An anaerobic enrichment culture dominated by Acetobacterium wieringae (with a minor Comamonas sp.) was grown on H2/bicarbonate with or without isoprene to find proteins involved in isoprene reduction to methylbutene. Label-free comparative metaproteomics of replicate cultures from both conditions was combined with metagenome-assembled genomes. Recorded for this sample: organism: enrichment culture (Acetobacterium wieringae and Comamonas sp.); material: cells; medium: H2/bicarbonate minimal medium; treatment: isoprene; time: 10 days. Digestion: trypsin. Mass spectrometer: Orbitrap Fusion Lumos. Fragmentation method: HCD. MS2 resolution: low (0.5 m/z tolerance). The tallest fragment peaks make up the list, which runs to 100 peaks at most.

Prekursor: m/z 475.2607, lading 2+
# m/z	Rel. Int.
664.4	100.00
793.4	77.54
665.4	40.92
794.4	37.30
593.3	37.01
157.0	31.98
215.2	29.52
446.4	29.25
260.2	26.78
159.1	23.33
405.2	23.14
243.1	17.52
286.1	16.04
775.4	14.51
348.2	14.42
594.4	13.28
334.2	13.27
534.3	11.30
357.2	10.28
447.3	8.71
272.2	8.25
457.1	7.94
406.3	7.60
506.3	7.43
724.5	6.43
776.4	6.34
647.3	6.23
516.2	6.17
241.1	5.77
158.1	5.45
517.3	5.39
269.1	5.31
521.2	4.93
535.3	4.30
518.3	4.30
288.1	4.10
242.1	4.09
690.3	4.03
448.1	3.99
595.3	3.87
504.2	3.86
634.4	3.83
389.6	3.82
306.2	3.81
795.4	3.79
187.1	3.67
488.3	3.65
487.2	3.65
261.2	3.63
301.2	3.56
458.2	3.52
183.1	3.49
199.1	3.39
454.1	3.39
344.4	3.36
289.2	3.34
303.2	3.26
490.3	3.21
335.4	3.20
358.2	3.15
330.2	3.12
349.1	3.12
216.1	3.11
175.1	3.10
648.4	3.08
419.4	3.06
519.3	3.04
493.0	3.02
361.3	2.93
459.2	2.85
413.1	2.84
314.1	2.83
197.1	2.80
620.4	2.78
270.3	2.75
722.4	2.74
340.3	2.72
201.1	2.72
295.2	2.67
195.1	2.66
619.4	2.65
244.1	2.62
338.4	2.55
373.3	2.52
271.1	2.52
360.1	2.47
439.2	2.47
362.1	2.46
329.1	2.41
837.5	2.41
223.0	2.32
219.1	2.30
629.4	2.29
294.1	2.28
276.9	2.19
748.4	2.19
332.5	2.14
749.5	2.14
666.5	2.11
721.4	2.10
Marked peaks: 157.0: b1, 159.1: W immonium, 243.1: y2-NH3, 260.2: y2, 286.1: b2, 357.2: b3, 358.2: b3 M+1, 446.4: y3, 447.3: y3 M+1, 504.2: b4, 593.3: y4, 594.4: y4 M+1, 664.4: y5, 665.4: y5 M+1, 690.3: b5, 775.4: y6-H2O or a6, 793.4: y6, 794.4: y6 M+1
Possible sequences:
* (+43.01)-LEAFWIK: 0.70
* anything else: 0.30
Measured neutral mass: 948.507 Da